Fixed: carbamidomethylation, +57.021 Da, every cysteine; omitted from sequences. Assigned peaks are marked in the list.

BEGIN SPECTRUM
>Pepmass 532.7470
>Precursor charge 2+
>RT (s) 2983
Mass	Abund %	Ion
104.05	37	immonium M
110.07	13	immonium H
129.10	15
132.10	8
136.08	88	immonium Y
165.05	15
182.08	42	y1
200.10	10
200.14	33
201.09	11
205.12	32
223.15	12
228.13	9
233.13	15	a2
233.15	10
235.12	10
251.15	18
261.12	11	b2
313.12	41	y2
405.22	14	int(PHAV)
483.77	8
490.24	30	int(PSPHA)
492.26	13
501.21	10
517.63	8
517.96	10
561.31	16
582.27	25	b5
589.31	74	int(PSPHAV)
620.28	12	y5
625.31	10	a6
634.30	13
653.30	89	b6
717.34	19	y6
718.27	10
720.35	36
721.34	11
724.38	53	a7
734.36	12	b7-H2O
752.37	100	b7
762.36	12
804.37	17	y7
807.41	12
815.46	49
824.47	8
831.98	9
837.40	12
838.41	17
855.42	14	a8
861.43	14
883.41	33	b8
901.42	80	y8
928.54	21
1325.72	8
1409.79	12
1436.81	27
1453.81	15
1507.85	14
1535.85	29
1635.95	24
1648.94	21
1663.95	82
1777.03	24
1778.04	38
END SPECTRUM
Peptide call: YPSPHAVMY
Confidence: confident, 99%
Chemical formula: C50H69N11O13S | Monoisotopic mass: 1063.4797 Da | Bond coverage: 8 of 8 | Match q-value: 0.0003 | From protein: Serum response factor (SRF, P11831) | Neutral mass: 1063.479 Da | Residues the ladder does not order: none

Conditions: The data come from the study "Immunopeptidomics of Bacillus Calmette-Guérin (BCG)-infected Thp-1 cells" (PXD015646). Sample conditions: organism: Homo sapiens infected with Mycobacterium bovis BCG; strain: THP-1; material: macrophage-like cells (PMA-differentiated); treatment: infection with BCG-GFP; extract: HLA class I-bound peptides (W6/32 immunoprecipitation); fraction: pooled odd HPLC fractions. Data were acquired on peptides that had not been treated with a protease. Spectra were acquired on Orbitrap Fusion Lumos.